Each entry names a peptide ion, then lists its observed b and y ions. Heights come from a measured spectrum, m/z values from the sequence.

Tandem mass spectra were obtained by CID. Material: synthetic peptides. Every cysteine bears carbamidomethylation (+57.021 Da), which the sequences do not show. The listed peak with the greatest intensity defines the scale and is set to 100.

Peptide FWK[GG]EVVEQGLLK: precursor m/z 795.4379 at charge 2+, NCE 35
260.197|5.00 <y2>
334.155|6.00 <b2>
344.205|2.00 <y6++>
373.281|4.00 <y3>
430.302|11.00 <y4>
443.274|3.00 <y8++>
507.795|1.00 <y9++>
558.361|17.00 <y5>
576.293|38.99 <b3>
580.790|4.00 <b8++>
609.301|3.00 <b9++>
628.864|79.00 <y10++>
665.843|5.00 <b10++>
687.404|37.99 <y6>
705.336|22.00 <b4>
722.385|18.99 <b11++>
786.472|100.00 <y7>
804.404|9.00 <b5>
885.540|31.01 <y8>
903.472|18.99 <b6>
1014.583|64.99 <y9>
1032.515|9.00 <b7>
1160.573|7.00 <b8>
1217.595|4.00 <b9>
1256.721|30.00 <y10>
1330.679|10.00 <b10>
1442.800|3.00 <y11>
1443.763|12.00 <b11>

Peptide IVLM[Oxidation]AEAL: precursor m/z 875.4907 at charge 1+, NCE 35
332.182|3.00 <y3>
403.219|1.00 <y4>
473.279|7.00 <b4>
544.316|11.00 <b5>
550.254|5.00 <y5>
663.338|15.00 <y6>
673.359|42.99 <b6>
744.396|100.00 <b7>
762.407|1.00 <y7>

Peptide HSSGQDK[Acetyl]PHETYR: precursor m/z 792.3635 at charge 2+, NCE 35
225.098|5.00 <b2>
338.182|2.00 <y2>
439.230|22.00 <y3>
440.201|2.00 <b8++>
486.749|3.00 <y7++>
497.210|4.00 <b5>
568.273|17.00 <y4>
573.252|1.00 <b10++>
612.237|52.00 <b6>
636.802|1.00 <y10++>
680.318|18.01 <y11++>
705.331|8.00 <y5>
723.834|47.00 <y12++>
782.343|37.01 <b7>
802.384|73.00 <y6>
879.396|4.00 <b8>
972.490|100.00 <y7>
1016.454|9.00 <b9>
1087.517|18.99 <y8>
1145.497|18.99 <b10>
1215.575|2.00 <y9>
1246.545|2.00 <b11>
1272.597|22.00 <y10>
1359.629|38.99 <y11>
1409.608|6.00 <b12>
1446.661|7.00 <y12>

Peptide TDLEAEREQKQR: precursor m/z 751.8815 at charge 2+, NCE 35
422.741|7.00 <y6++>
522.781|14.00 <y8++>
559.331|5.00 <y4>
643.844|100.00 <y10++>
659.288|1.00 <b6>
688.374|6.00 <y5>
815.389|1.00 <b7>
844.475|1.00 <y6>
944.432|3.00 <b8>
1072.491|2.00 <b9>
1200.585|2.00 <b10>
1328.644|2.00 <b11>

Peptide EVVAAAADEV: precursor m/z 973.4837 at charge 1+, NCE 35
399.224|4.00 <b4>
470.261|9.00 <b5>
504.230|4.00 <y5>
541.298|14.00 <b6>
575.267|6.00 <y6>
612.335|15.00 <b7>
646.304|7.00 <y7>
727.362|21.00 <b8>
745.373|6.00 <y8>
856.405|100.00 <b9>

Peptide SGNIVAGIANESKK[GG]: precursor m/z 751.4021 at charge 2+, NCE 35
259.104|11.00 <b3>
261.156|16.00 <y1>
372.188|20.00 <b4>
389.251|10.00 <y2>
452.248|1.00 <y7++>
471.256|18.99 <b5>
476.283|25.00 <y3>
480.759|2.00 <y8++>
516.278|2.00 <y9++>
542.293|24.00 <b6>
565.812|2.00 <y10++>
599.315|12.00 <b7>
605.325|11.00 <y4>
622.354|11.00 <y11++>
679.375|7.00 <y12++>
707.886|2.00 <y13++>
712.399|27.00 <b8>
719.368|46.00 <y5>
783.436|14.00 <b9>
790.405|91.99 <y6>
897.479|5.00 <b10>
903.489|18.99 <y7>
960.511|100.00 <y8>
1026.521|11.00 <b11>
1031.548|95.02 <y9>
1113.553|10.00 <b12>
1130.616|50.00 <y10>
1241.648|15.00 <b13>
1243.700|7.00 <y11>

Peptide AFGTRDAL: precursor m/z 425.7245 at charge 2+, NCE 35
132.102|4.00 <y1>
203.139|2.00 <y2>
219.113|30.00 <b2>
276.134|4.00 <b3>
316.672|3.00 <y6++>
360.177|31.01 <b7++>
377.182|1.00 <b4>
390.206|17.00 <y7++>
474.267|2.00 <y4>
533.283|2.00 <b5>
575.315|4.00 <y5>
632.336|100.00 <y6>
648.310|2.00 <b6>
719.347|12.00 <b7>

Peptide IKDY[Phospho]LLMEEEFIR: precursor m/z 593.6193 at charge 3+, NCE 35
175.119|14.00 <y1>
218.139|2.00 <y3++>
242.186|4.00 <b2>
288.203|37.99 <y2>
347.182|11.00 <y5++>
357.213|28.00 <b3>
411.703|22.00 <y6++>
413.709|21.00 <b6++>
435.271|50.00 <y3>
477.223|64.99 <y7++>
479.229|72.02 <b7++>
533.766|28.00 <y8++>
543.751|100.00 <b8++>
564.314|62.99 <y4>
600.243|9.00 <b4>
608.272|29.00 <b9++>
672.793|77.98 <b10++>
693.357|79.98 <y5>
711.822|12.00 <y10++>
713.327|28.00 <b5>
746.328|32.01 <b11++>
769.336|18.01 <y11++>
802.870|58.01 <b12++>
822.399|64.99 <y6>
826.411|77.98 <b6>
833.383|14.00 <y12++>
953.440|29.00 <y7>
957.452|33.01 <b7>
1066.524|3.00 <y8>
1086.494|12.00 <b8>

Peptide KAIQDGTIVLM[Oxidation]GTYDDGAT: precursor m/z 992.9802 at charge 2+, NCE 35
313.223|3.00 <b3>
441.282|3.00 <b4>
478.178|3.00 <y5>
556.309|16.00 <b5>
613.330|3.00 <b6>
641.241|8.00 <y6>
714.378|12.00 <b7>
742.289|2.00 <y7>
754.395|2.00 <b14++>
799.310|23.00 <y8>
811.908|6.00 <b15++>
827.462|87.99 <b8>
869.422|11.00 <b16++>
897.933|6.00 <b17++>
926.531|100.00 <b9>
933.451|43.99 <b18++>
946.346|33.01 <y9>
1039.615|58.01 <b10>
1059.430|66.99 <y10>
1158.498|49.00 <y11>
1186.650|52.00 <b11>
1243.672|6.00 <b12>
1271.582|7.00 <y12>
1344.719|15.00 <b13>
1372.630|1.00 <y13>
1429.651|9.00 <y14>
1507.782|12.00 <b14>
1544.678|3.00 <y15>
1622.809|5.00 <b15>
1672.737|3.00 <y16>
1737.836|2.00 <b16>

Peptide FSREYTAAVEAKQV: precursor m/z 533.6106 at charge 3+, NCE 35
246.145|3.00 <y2>
287.663|1.00 <y5++>
337.198|7.00 <y6++>
342.161|3.00 <b5++>
372.716|3.00 <y7++>
374.240|6.00 <y3>
391.209|3.00 <b3>
392.685|2.00 <b6++>
408.235|3.00 <y8++>
428.203|10.00 <b7++>
445.277|18.01 <y4>
458.759|2.00 <y9++>
463.722|20.00 <b8++>
513.256|16.00 <b9++>
520.251|8.00 <b4>
574.320|27.00 <y5>
577.777|11.00 <b10++>
604.812|8.00 <y11++>
613.296|16.00 <b11++>
673.388|13.00 <y6>
677.344|37.99 <b12++>
682.862|2.00 <y12++>
683.315|18.99 <b5>
726.378|2.00 <y13++>
741.373|100.00 <b13++>
744.425|6.00 <y7>
784.362|2.00 <b6>
855.400|4.00 <b7>
926.437|8.00 <b8>
1025.505|2.00 <b9>

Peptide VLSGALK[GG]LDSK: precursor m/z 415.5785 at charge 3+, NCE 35
213.160|17.00 <b2>
234.145|15.00 <y2>
300.192|1.00 <b3>
349.172|5.00 <y3>
352.701|5.00 <y5++>
357.213|1.00 <b4>
392.240|2.00 <b7++>
409.243|16.00 <y6++>
428.250|2.00 <b5>
444.761|2.00 <y7++>
462.256|10.00 <y4>
473.272|3.00 <y8++>
506.295|11.00 <b9++>
516.788|100.00 <y9++>
541.334|3.00 <b6>
573.330|20.00 <y10++>
704.394|2.00 <y5>

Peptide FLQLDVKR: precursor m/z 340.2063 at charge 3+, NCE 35
175.119|4.00 <y1>
201.645|85.01 <y3++>
259.158|2.00 <y4++>
261.160|29.00 <b2>
303.214|8.00 <y2>
315.700|11.00 <y5++>
379.730|100.00 <y6++>
389.218|5.00 <b3>
402.282|2.00 <y3>
436.272|60.99 <y7++>
502.302|1.00 <b4>
517.309|1.00 <y4>
617.329|18.01 <b5>
630.393|1.00 <y5>

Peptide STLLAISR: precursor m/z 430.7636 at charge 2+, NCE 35
175.119|9.00 <y1>
189.087|20.00 <b2>
262.151|24.00 <y2>
302.171|20.00 <b3>
336.724|26.00 <y6++>
375.235|52.98 <y3>
387.248|13.00 <y7++>
415.255|52.00 <b4>
446.272|100.00 <y4>
486.292|33.01 <b5>
559.356|64.99 <y5>
599.376|15.00 <b6>
672.440|62.01 <y6>
686.408|7.00 <b7>

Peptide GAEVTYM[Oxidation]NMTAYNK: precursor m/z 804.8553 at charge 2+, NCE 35
258.108|5.00 <b3>
261.156|20.00 <y2>
357.177|12.00 <b4>
424.219|58.98 <y3>
458.225|24.00 <b5>
495.256|52.00 <y4>
576.247|7.00 <y9++>
596.304|56.98 <y5>
621.288|15.00 <b6>
626.770|10.00 <y10++>
676.305|43.99 <y11++>
727.344|16.00 <y6>
740.826|12.00 <y12++>
768.323|31.01 <b7>
776.345|12.00 <y13++>
841.387|40.99 <y7>
882.366|7.00 <b8>
988.423|52.98 <y8>
1013.407|30.00 <b9>
1114.454|33.01 <b10>
1151.486|91.99 <y9>
1185.491|49.00 <b11>
1252.534|100.00 <y10>
1348.555|54.98 <b12>
1351.602|14.00 <y11>
1462.598|18.99 <b13>